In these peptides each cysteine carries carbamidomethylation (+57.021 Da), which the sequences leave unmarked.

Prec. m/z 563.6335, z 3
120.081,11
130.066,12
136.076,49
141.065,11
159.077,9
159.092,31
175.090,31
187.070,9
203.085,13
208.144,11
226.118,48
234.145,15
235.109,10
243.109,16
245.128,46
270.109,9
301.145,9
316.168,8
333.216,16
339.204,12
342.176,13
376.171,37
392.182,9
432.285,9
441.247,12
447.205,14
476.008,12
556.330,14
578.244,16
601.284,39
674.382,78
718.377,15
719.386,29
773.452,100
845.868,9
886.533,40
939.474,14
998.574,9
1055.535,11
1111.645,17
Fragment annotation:
immonium F 120.081
a2 175.090
b2 203.085
int(PQ) 226.118
y2 234.145
int(NQ) 243.109
int(PF) 245.128
int(APF) 316.168
y3 333.216
int(PQI) 339.204
int(VNQ) 342.176
int(PFM) 376.171
y4 432.285
int(VNQV) 441.247
b4 447.205
y10++ 556.330
b5 578.244
int(PFMPQ) 601.284
y6 674.382
y7 773.452
y8 886.533
y10 1111.645
Peptide matches: {"MAPFMPQIVNQVVSK": "99%"}
Mods: none; Elemental formula: C76H125N19O20S2; Calculated mass: 1687.8790 Da; Intensity explained: 69%; Backbone bonds with an ion: 9 of 14; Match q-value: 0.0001; From protein: Uncharacterized protein LOC113505205 (LOC113505205, A0A7E5WS51); Location: 280-294; Organism: Trichoplusia ni; Neutral mass: 1687.879 Da

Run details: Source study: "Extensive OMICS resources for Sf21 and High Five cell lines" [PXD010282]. Organisms in this study: Spodoptera frugiperda and Trichoplusia ni. Experimental condition: strain: High Five; material: cells; extract: tryptic peptides, high pH reversed-phase prefractionated; method: MaxQuant Andromeda peak list, HCD FTMS. Proteolytic enzyme: trypsin. Where isotope peaks gave a fragment's charge, it was converted to its singly charged m/z.